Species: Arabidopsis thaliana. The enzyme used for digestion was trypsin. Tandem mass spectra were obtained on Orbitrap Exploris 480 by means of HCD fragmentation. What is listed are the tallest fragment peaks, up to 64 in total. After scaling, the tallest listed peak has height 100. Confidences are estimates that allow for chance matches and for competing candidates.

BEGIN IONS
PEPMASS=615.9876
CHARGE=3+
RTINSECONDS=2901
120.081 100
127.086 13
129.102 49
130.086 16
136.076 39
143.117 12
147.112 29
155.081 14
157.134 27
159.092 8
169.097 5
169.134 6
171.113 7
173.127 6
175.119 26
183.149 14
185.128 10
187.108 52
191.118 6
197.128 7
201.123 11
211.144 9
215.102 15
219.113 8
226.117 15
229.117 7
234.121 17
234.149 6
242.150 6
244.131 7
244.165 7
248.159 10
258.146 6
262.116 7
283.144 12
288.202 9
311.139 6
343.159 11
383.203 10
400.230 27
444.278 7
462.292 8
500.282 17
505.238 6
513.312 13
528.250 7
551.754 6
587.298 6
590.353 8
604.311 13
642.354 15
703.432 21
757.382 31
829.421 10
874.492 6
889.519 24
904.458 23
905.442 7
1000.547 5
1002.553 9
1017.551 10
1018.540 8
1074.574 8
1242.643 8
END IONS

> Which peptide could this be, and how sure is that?
NFDKVPQLFDEIPQR
Match confidence: secure, 99%
Could also be: nothing close

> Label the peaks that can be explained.
120.081 imm. F
175.119 y1
234.121 a2
262.116 b2
383.203 y3-NH3
400.230 y3
505.238 b4
513.312 y4
604.311 b5
642.354 y5
757.382 y6
829.421 b7
904.458 y7
1242.643 y10
Likely also present: DVQWLQTITK/2 at m/z 616.34, with y1 147.112, b2 215.102, y2 248.159, b3 343.159, y4 462.292, y5 590.353, y6 703.432, y7 889.519